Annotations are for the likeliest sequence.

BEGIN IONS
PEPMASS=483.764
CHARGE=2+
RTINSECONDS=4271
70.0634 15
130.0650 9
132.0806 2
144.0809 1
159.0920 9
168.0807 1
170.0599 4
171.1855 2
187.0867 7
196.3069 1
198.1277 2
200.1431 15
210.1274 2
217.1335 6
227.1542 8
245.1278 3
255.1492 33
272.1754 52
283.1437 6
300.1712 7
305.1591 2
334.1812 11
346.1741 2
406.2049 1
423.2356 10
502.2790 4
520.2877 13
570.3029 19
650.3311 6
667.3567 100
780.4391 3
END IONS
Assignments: 423.2356 = y3 +TRF, 570.3029 = y4 +F, 667.3567 = y5 +P, 334.1812 = y5^2+, 780.4391 = y6 +L, 300.1712 = b2 +WL, 305.1591 = y2-NH3, 406.2049 = y3-NH3, 650.3311 = y5-NH3, 272.1754 = a2, 217.1335 = internal-PF-CO, 245.1278 = internal-PF, 346.1741 = internal-PFT, 502.2790 = internal-PFTR, 70.0634 = imm. P, 159.0920 = imm. W
Top candidate: WLPFTRF (prob. 99%)
PTMs: none; Elemental formula: C50H67N11O9; Theoretical neutral mass: 965.5123 Da; Share of listed intensity explained: 70%; Cleavages seen: 4 of 6; Protein's organism: Sordaria macrospora; Neutral mass: 965.513 Da

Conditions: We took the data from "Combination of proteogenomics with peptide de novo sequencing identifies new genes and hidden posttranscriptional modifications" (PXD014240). Origin (species): Sordaria macrospora. Digestion protease: trypsin.